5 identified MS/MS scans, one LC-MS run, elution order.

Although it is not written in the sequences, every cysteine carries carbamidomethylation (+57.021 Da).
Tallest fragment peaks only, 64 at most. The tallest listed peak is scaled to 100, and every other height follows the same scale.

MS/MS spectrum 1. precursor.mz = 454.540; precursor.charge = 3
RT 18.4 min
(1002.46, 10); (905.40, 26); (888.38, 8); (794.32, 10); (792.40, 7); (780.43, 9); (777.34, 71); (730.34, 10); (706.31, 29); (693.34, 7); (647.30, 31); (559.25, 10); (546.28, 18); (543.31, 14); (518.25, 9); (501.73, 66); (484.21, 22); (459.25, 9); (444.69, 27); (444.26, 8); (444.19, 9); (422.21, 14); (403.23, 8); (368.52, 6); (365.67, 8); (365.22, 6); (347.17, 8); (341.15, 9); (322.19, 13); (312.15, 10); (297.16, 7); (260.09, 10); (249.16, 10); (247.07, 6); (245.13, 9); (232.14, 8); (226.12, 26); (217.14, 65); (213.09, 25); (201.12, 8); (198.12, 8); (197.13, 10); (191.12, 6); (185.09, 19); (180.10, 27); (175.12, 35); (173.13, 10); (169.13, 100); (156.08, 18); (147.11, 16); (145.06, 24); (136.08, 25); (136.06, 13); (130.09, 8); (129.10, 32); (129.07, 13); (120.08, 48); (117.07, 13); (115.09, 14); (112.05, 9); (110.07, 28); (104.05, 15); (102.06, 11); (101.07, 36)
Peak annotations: 101.07 immonium Q, 104.05 immonium M, 110.07 immonium H, 120.08 immonium F, 175.12 y(1), 185.09 internal DP-CO, 198.12 internal PQ-CO, 213.09 internal DP, 217.14 a(2), 226.12 internal PQ, 245.13 b(2), 247.07 internal MD, 297.16 internal PQA, 322.19 y(2), 341.15 internal DPQ, 444.69 y(7)-NH3++, 459.25 y(3), 501.73 y(8)++, 546.28 y(4), 559.25 y(9)++, 706.31 y(5), 777.34 y(6), 888.38 y(7)-NH3, 905.40 y(7), 1002.46 y(8)
Candidates:
#1 LMDPQACSHFR (near certain, 99%)
PTMs: only the fixed ones; Intensity explained: 52%; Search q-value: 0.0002

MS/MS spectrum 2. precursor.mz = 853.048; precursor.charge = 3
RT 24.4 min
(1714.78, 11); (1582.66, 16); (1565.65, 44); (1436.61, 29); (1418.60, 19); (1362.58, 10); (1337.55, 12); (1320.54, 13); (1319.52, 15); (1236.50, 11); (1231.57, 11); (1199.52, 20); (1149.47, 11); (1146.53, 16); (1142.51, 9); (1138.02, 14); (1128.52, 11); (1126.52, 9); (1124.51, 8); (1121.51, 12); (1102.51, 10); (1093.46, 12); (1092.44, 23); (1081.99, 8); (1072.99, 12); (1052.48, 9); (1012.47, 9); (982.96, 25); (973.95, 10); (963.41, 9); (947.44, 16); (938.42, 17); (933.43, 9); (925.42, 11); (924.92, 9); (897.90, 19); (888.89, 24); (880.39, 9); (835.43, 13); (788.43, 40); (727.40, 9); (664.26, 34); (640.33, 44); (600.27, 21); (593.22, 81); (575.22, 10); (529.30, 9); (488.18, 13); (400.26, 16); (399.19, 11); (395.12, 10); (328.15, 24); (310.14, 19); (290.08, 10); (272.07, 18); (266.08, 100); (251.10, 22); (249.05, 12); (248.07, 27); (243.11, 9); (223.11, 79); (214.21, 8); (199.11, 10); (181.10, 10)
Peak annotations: 181.10 internal PT-H2O, 199.11 internal PT, 223.11 a(2), 248.07 y(2)-H2O, 251.10 b(2), 266.08 y(2), 272.07 internal EC-H2O, 290.08 internal EC, 310.14 a(3), 328.15 internal PTE, 395.12 y(3), 399.19 internal APTE, 400.26 internal KTVA, 488.18 internal PTEC, 575.22 y(5)-H2O, 593.22 y(5), 664.26 y(6), 888.89 b(16)-H2O++, 897.90 b(16)++, 938.42 b(17)-H2O++, 947.44 b(17)++, 963.41 b(8), 973.95 b(18)-H2O++, 982.96 b(18)++, 1072.99 b(20)-H2O++, 1081.99 b(20)++, 1092.44 b(9), 1121.51 y(10), 1138.02 b(21)-NH3++, 1146.53 b(21)++, 1149.47 b(10), 1236.50 b(11), 1319.52 b(12)-H2O, 1320.54 b(12)-NH3, 1337.55 b(12), 1418.60 b(13)-H2O, 1436.61 b(13), 1565.65 b(14), 1714.78 y(16)-NH3
Candidates:
#1 SYSCQVTHEGSTVEKTVAPTECS (near certain, 99%)
PTMs: only the fixed ones; Intensity explained: 72%; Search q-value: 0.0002

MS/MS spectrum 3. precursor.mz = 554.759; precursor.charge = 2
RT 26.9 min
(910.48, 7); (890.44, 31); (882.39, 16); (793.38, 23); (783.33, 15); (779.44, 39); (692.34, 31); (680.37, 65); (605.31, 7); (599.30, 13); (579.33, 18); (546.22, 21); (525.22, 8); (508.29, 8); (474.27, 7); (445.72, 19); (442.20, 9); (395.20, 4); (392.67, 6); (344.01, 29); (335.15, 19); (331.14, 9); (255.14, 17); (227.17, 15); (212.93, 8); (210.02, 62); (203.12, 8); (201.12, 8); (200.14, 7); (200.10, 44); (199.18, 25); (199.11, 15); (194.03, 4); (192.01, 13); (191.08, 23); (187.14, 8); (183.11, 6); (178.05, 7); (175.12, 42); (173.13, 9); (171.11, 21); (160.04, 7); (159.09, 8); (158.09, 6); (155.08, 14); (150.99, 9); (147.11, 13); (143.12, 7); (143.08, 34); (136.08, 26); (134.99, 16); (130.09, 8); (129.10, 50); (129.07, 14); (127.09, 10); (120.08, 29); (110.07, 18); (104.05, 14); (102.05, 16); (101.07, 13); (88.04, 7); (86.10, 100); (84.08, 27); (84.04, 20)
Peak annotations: 86.10 immonium L/I, 88.04 immonium D, 104.05 immonium M, 158.09 y(1)-NH3, 175.12 y(1), 191.08 a(2), 445.72 y(8)++, 474.27 y(4), 605.31 y(5), 692.34 y(6), 793.38 y(7), 890.44 y(8)
Candidates:
#1 SMPTSMALDR (near certain, 99%)
PTMs: none; Intensity explained: 26%; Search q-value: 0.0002

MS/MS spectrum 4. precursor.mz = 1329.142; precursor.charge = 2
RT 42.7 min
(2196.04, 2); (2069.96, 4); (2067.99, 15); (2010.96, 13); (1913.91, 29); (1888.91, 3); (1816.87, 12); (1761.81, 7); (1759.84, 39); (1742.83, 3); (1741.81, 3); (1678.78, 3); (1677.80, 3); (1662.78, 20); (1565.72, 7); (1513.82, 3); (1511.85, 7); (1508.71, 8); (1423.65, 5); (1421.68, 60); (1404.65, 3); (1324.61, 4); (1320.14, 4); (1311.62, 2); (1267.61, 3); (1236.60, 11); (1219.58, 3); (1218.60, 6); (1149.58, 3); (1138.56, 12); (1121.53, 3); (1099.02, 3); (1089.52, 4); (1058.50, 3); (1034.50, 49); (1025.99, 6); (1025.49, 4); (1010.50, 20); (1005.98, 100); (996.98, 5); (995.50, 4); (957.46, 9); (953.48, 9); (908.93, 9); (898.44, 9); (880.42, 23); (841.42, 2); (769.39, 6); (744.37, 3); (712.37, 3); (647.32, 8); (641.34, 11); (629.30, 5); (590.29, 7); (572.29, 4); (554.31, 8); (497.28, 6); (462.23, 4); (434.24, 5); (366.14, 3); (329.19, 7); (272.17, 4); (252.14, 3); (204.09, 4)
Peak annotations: 252.14 internal GPP, 272.17 y(2), 329.19 y(3), 434.24 a(5), 462.23 b(5), 497.28 y(5), 554.31 y(6), 572.29 b(6)-H2O, 590.29 b(6), 629.30 b(7)-H2O, 641.34 y(7), 647.32 b(7), 712.37 y(8), 744.37 b(8), 769.39 y(9), 841.42 b(9), 880.42 y(20)++, 898.44 b(10), 908.93 y(21)++, 953.48 y(11), 957.46 y(22)++, 995.50 b(11), 996.98 y(23)-H2O++, 1005.98 y(23)++, 1010.50 y(12), 1025.49 y(24)-H2O++, 1025.99 y(24)-NH3++, 1034.50 y(24)++, 1089.52 y(25)-H2O++, 1121.53 y(13)-NH3, 1138.56 y(13), 1149.58 b(13), 1218.60 b(14)-H2O, 1219.58 b(14)-NH3, 1236.60 b(14), 1267.61 y(14), 1320.14 parent-H2O++, 1324.61 y(15), 1404.65 y(16)-NH3, 1421.68 y(16), 1508.71 y(17), 1565.72 y(18), 1662.78 y(19), 1741.81 y(20)-H2O, 1759.84 y(20), 1816.87 y(21), 1888.91 b(21), 1913.91 y(22), 2010.96 y(23), 2067.99 y(24), 2196.04 y(25)
Candidates:
#1 GFSGLQGPPGPPGSPGEQGPSGASGPAGPR (near certain, 99%)
PTMs: none; Intensity explained: 92%; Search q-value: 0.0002

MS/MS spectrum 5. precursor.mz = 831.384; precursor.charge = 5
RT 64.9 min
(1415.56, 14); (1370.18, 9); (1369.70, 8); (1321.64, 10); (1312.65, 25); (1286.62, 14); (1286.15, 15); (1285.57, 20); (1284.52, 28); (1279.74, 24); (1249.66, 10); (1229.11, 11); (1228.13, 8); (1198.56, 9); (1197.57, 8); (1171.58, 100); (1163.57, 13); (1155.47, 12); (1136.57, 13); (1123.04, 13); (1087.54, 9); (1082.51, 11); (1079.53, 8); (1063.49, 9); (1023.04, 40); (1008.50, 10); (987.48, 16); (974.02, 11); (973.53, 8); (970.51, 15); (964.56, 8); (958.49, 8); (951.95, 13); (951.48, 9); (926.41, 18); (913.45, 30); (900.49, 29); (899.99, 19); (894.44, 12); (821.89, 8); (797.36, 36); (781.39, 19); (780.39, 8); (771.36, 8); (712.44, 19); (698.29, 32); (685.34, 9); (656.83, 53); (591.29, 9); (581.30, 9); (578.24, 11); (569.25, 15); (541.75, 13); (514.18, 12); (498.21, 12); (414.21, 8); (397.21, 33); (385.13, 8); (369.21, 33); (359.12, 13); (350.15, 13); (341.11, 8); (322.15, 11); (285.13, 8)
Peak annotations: 285.13 b(5)++, 341.11 internal END-H2O, 359.12 internal END, 369.21 internal PSLA, 385.13 b(3), 397.21 internal PADL, 498.21 b(4), 569.25 b(5), 578.24 b(10)++, 581.30 y(5), 698.29 b(6), 771.36 y(13)++, 781.39 y(21)+++, 797.36 b(7), 894.44 y(15)++, 913.45 y(25)+++, 926.41 b(8), 951.95 y(16)++, 987.48 y(17)++, 1079.53 y(19)++, 1082.51 y(9), 1123.04 y(20)++, 1155.47 b(10), 1171.58 y(21)++, 1197.57 y(10), 1228.13 y(22)++, 1284.52 b(11), 1312.65 y(24)-NH3++, 1369.70 y(25)++, 1415.56 b(12)
Candidates:
#1 SHCIAEVENDEMPADLPSLAADFVESKDVCKNYAEAK (near certain, 99%)
PTMs: only the fixed ones; Intensity explained: 54%; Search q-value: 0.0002

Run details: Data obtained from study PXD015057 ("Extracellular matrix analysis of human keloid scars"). The sample under study is from Homo sapiens. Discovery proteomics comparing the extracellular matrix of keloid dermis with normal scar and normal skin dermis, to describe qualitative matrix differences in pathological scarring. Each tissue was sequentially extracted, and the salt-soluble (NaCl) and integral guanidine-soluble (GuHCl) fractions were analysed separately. The proteins had been digested by trypsin. Analysis was carried out on Q Exactive.